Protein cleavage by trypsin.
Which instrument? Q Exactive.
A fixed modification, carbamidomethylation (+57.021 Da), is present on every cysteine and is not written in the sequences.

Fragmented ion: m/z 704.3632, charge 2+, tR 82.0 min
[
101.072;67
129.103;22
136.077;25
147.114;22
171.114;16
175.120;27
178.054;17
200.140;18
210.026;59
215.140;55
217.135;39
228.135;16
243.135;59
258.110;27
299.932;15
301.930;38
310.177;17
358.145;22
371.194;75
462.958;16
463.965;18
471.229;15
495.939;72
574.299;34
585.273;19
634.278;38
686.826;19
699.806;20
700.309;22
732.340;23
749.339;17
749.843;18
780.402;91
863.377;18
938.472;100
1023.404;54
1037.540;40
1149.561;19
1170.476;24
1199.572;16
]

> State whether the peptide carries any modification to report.
No.

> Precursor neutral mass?
Neutral mass = 2 × (m/z − 1.00728) = 1406.712 Da.

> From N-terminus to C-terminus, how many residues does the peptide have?
12 residues.

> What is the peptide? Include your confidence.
{"IEQVGTPMELYK": "confident"}

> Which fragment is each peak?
{"147.114": "y1", "310.177": "y2", "780.402": "y6", "938.472": "y8", "1037.540": "y9", "243.135": "b2", "371.194": "b3", "129.103": "y1-H2O", "574.299": "y10-H2O^2", "215.140": "a2", "358.145": "int PME", "471.229": "int PMEL", "101.072": "immonium Q", "136.077": "immonium Y"}
Apparently also in the isolation window: AAPFCMSYYGSR (2+, m/z 705.30): y1 175.120, y6 732.340, y7 863.377, y8 1023.404, y9 1170.476